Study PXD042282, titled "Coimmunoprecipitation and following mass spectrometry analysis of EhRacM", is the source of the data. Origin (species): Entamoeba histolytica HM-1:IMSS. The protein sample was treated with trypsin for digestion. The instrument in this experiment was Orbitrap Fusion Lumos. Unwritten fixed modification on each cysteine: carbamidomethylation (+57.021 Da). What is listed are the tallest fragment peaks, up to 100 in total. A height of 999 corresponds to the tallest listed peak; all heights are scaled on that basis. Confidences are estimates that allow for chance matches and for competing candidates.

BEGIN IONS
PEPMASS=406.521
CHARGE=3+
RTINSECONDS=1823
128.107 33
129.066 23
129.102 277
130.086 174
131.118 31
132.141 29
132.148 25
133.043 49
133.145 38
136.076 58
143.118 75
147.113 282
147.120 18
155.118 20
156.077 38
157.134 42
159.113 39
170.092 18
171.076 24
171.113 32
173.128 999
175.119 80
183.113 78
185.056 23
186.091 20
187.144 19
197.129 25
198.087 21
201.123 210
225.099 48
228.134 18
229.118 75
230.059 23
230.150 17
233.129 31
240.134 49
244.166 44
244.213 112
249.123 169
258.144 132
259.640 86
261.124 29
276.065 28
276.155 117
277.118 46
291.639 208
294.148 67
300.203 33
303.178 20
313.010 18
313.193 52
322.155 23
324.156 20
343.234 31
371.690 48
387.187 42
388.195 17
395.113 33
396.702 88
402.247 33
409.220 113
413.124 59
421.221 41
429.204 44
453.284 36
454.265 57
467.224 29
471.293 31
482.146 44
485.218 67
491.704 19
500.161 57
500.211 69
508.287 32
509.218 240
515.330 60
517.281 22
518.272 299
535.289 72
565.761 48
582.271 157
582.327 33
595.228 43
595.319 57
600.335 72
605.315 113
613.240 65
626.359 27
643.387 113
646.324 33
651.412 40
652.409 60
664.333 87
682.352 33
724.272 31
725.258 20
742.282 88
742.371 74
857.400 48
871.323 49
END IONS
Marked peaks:
- y1 +K, 147.113
- y2 +E, 276.155
- y5 +SLE, 605.315
- y6 +H, 742.371
- y6(2+), 371.690
- y7 +D, 857.400
- y7(2+), 429.204
- y8(2+) +C, 509.218
- y9(2+) +L, 565.761
- b2 +SL, 201.123
- b5 +CDH, 613.240
- y1-H2O, 129.102
- y1-NH3, 130.086
- y2-H2O, 258.144
- y3-H2O, 387.187
- y8-H2O(2+), 500.211
- b2-H2O, 183.113
- b5-H2O, 595.228
- a2, 173.128
- internal HS, 225.099
- internal CD, 276.065
- internal CDH, 413.124
- internal HSLE, 467.224
- immonium C(cam), 133.043
Putative IDs:
* SLCDHSLEEK, probability 99%
PTMs: only the fixed ones
Molecular formula: C49H80N14O20S
Calculated monoisotopic mass: 1216.5394 Da
Explained intensity: 46%
Bond coverage: 7 of 9
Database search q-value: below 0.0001
From protein: Alpha-1,4 glucan phosphorylase (EHI_096830, C4LWJ2)
Location: 556-565
Species: Entamoeba histolytica